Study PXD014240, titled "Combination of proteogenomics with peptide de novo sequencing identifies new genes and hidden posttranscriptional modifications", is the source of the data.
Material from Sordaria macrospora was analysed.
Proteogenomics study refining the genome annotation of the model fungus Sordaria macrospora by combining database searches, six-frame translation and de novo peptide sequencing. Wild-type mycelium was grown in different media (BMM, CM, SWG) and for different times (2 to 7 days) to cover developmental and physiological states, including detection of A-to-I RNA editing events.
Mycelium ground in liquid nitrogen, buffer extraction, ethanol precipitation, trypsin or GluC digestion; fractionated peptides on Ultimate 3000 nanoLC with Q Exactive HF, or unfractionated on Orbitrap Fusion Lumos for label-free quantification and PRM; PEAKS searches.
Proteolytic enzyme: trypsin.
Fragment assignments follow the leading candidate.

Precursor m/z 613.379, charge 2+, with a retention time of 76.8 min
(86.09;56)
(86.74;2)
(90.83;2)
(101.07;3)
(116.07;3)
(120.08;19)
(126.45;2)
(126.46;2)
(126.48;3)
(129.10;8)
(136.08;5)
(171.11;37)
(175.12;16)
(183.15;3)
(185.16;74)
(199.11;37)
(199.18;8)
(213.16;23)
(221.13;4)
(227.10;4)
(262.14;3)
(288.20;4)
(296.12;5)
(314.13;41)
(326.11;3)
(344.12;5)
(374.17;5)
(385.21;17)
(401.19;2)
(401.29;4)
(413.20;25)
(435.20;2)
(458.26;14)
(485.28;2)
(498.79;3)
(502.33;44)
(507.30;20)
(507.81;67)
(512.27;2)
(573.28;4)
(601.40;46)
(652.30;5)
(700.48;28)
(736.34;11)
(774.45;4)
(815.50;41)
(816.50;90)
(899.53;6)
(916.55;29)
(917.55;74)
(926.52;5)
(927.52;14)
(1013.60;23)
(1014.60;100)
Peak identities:
| m/z | ion |
|---|---|
| 185.16 | a2 |
| 86.09 | imm L/I |
| 601.40 | y5 |
| 502.33 | y4 |
| 815.50 | y7 |
| 314.13 | PTD internal |
| 916.55 | y8 |
| 700.48 | y6 |
| 413.20 | VPTD internal |
| 213.16 | b2 |
| 1013.60 | y9 |
| 507.30 | y9²⁺ |
| 175.12 | y1 |
| 296.12 | PTD-H2O internal |
| 401.29 | y3 |
| 288.20 | y2 |
| 498.79 | y9-NH3²⁺ |
| 512.27 | PTDVV internal |
ID: LVPTDVVTLLR
P(correct): 0.99
Mods: none | Intensity explained: 46% | Cleavages seen: 9 of 10 | Source protein: CNH domain-containing protein (SMACR_04462, A0A8S9A021) | Location: 914-924 | Measured neutral mass: 1224.743 Da | Order not shown by the fragments: L1-V2